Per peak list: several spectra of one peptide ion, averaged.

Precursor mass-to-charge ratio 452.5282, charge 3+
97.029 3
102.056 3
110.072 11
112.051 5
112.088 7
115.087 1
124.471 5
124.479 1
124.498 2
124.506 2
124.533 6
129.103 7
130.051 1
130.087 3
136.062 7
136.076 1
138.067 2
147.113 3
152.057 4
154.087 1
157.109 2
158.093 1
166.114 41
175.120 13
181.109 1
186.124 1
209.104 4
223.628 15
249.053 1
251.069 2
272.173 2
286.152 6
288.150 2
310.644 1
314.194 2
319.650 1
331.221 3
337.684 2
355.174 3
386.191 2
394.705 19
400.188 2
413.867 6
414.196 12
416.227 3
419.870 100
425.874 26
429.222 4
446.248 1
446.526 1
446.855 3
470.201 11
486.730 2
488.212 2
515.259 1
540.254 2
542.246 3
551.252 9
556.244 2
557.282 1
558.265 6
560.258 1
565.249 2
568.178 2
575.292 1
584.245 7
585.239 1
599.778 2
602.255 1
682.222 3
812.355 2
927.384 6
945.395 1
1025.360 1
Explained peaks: 175.120 = y1 | 331.221 = y2 | 166.114 = y2^2 | 446.248 = y3 | 223.628 = y3^2 | 575.292 = y4 | 288.150 = y4^2 | 337.684 = y5^2 | 394.705 = y6^2 | 286.152 = b2 | 568.178 = b4 | 682.222 = b5 | 1025.360 = b8 | 157.109 = y1-H2O | 158.093 = y1-NH3 | 314.194 = y2-NH3 | 429.222 = y3-NH3 | 557.282 = y4-H2O | 558.265 = y4-NH3 | 386.191 = y6-NH3^2 | 486.730 = y8-H3PO4^2 | 551.252 = y9-H3PO4^2 | 355.174 = b3-H3PO4 | 470.201 = b4-H3PO4 | 584.245 = b5-H3PO4 | 812.355 = b7-H3PO4 | 927.384 = b8-H3PO4 | 542.246 = b9-H3PO4^2 | 419.870 = precursor-H3PO4^3 | 446.526 = precursor-H2O^3 | 446.855 = precursor-NH3^3 | 102.056 = immonium E | 112.088 = immonium R-NH3 | 585.239 = b5-H3PO4+i
What it could be: {"RES[Phospho]DNVEDRR": "99%"}
Chemical formula: C48H83N20O24P; Monoisotopic mass: 1354.5627 Da; Bonds covered: 7 of 9; Protein match: Uncharacterized protein YpfJ (ypfJ, P64429); Protein's organism: Escherichia coli; Residues the ladder does not order: R1-E2, S3-D4

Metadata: Sample from Escherichia coli. Which fragmentation method? HCD.